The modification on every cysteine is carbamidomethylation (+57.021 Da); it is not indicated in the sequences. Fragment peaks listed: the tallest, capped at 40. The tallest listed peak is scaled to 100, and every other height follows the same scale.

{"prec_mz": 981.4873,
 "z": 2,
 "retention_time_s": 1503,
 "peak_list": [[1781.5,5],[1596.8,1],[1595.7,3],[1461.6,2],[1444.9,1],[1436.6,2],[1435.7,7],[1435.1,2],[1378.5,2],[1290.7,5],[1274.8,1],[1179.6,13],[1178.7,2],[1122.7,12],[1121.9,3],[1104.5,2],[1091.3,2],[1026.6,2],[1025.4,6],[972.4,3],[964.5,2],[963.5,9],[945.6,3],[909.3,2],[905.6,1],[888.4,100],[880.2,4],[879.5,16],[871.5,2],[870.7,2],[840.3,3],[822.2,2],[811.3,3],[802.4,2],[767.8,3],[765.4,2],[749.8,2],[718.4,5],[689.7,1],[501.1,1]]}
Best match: GEPGSVGAQGPPGPSGEEGK(+6)R(+6), very high, 99%
Modified residues: a heavy SILAC label on K20 and a heavy SILAC label on R21
Formula: C68[13C]12H128N26O31
Theoretical neutral mass: 1960.9641 Da
Precursor neutral mass: 1960.960 Da
Identified fragments: y(8) at 871.5, y(10) at 1025.4, y(11) at 1122.7, y(12) at 1179.6, y(15) at 1435.7, y(15) 2+ at 718.4, y(16) 2+ at 767.8, y(17) 2+ at 811.3, y(19) 2+ at 888.4, b(10) at 840.3, b(17) at 1461.6, y(13)-NH3 at 1290.7, y(19)-H2O 2+ at 879.5, b(9)-H2O at 765.4, precursor-H2O 2+ at 972.4, y(10) M+1 at 1026.6, y(15) M+1 at 1436.6

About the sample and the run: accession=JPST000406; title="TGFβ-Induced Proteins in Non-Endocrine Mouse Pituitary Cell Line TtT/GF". The sample was obtained from Mus musculus. The sample: strain: TtT/GF; material: cultured cells; silac mix: vehicle (light) and TGFβ (heavy); fraction: fraction 5. The digest was prepared with trypsin. The instrument in this experiment was LTQ Orbitrap. Fragment m/z values are accurate only to about 0.5.